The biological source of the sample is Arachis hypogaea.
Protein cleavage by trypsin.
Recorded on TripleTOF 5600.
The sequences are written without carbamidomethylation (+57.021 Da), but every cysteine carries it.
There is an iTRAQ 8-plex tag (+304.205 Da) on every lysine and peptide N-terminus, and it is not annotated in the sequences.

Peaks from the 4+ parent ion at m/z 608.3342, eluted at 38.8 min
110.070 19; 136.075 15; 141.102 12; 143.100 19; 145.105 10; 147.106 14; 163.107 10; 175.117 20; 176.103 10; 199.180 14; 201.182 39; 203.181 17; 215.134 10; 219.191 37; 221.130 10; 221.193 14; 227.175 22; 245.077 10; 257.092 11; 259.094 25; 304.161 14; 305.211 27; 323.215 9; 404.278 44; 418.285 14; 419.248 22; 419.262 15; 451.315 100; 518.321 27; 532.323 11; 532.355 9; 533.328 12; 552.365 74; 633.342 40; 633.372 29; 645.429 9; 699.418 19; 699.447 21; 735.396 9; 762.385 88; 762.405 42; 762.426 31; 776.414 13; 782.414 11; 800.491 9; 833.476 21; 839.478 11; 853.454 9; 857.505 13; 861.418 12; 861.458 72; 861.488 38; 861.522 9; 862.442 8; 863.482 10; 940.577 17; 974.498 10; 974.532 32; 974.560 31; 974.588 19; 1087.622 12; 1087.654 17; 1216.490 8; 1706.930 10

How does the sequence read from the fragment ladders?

Precursor record: m/z 608.3342 | charge 4+ | neutral mass 2429.308 Da.

y ladder as read from the C-terminus, with water plus a proton (19.018) as the base:
y1 451.315: +432.297 = K(+304.21)
y2 552.365: +101.050 = T
y3 699.447: +147.082 = F
y4 800.491: +101.044 = T
y5 857.505: +57.014 = G
Step from the final y ion to the whole peptide (MH+): 1572.81 = a gap, left open

The b ladder begins at 1.007 (a proton) and is read from the N-terminus:
b1 404.278: +403.271 = V with the terminal +304.21
b2 518.321: +114.043 = N
b3 633.342: +115.021 = D
b4 762.385: +129.043 = E
b5 861.458: +99.073 = V
b6 974.532: +113.074 = L/I
b7 1087.622: +113.090 = L/I

Between the cleavages of b 1087.622 and y 857.505, by the precursor mass: 486.20 = a gap, left open

Combined: VNDEVLL[486.20]GTFTK. These steps give only the mass of each gap. L is written for L/I.

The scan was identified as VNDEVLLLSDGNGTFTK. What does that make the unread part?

486.20 = LSDGN (calculated 486.207)
Its calculated mass is 2429.326 Da, and the precursor gives 2429.308.

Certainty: 0.99
Peak labels: {"cleaved tag": 305.21, "b1": 404.28, "y1": 451.32, "b2": 518.32, "y2": 552.37, "b3": 633.34, "y3": 699.45, "b4": 762.39, "y4": 800.49, "y5-H2O": 839.48, "y5": 857.51, "b5": 861.46, "b6": 974.53, "b7": 1087.62}